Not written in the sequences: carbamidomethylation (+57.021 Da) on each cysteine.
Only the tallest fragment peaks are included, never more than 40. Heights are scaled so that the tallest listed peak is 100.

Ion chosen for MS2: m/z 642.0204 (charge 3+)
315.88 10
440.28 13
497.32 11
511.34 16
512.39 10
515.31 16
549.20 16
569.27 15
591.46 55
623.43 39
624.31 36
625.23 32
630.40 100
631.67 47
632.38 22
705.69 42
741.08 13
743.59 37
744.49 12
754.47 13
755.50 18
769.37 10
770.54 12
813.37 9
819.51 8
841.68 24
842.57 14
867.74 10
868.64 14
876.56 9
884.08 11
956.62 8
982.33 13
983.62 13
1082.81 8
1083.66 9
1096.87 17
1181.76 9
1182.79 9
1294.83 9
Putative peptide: TAASLAPEVQNVIPSGLTR
Posterior probability: 90%
Molecular formula: C83H142N24O28
Calculated mass: 1923.0425 Da
Error: -1.6 ppm
Matched intensity: 45%
Bond coverage: 7 of 18
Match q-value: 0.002
Measured neutral mass: 1923.039 Da
Cleavage: one end was not made by the enzyme
Order not shown by the fragments: T1-A2, A3-L5, P7-Q10, P14-R19
Fragment assignments: 315.88 y6++, 497.32 b6-H2O, 515.31 b6, 591.46 b12++, 630.40 y6, 705.69 y13++, 741.08 y14++, 743.59 y7, 744.49 y7 isotope, 842.57 y8, 867.74 y17-H2O++, 876.56 y17++, 956.62 y9, 1181.76 b12, 1294.83 b13

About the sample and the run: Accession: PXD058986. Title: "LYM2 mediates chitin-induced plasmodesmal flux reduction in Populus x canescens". The sample is from Populus tremula x Populus alba. Sample conditions: strain: INRA 717-1B4; material: leaf; extract: chitin bead affinity pull-down, SDS-PAGE gel slice in-gel tryptic digest. The protease used was trypsin. The data come from LTQ Orbitrap Velos. Low-resolution MS/MS; allow 0.5 m/z on fragment masses.